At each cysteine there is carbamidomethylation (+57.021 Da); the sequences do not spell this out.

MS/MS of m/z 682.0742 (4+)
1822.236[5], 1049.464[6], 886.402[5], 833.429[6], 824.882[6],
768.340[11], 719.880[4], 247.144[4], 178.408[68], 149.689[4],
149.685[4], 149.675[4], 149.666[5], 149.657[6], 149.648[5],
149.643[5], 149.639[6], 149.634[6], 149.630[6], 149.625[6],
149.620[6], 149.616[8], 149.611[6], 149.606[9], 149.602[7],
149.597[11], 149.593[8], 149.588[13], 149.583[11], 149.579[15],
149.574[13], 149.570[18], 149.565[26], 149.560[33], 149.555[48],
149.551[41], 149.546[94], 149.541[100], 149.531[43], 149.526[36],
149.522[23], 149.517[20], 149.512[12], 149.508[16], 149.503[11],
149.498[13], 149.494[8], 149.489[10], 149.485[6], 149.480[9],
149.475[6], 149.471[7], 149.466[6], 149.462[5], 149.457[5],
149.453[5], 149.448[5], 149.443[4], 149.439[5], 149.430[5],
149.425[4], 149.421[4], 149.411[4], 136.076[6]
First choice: EQINQLTSYIDASNVYGSTEHEAR (prob. 60%)
Assignments:
m/z 768.340: y14^2+
m/z 1049.464: y9
m/z 824.882: y15^2+
m/z 136.076: Y immonium
m/z 886.402: y8

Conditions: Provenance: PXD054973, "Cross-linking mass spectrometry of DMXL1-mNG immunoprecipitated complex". The specimen is from Homo sapiens. Experimental condition: strain: U2OS; material: cells; genotype: DMXL1-mNeonGreen tagged; extract: anti-mNeonGreen immunoprecipitate, DSSO cross-linked peptides. Proteins were digested with trypsin. For these measurements the instrument was Orbitrap Fusion Lumos and fragmentation was done by HCD.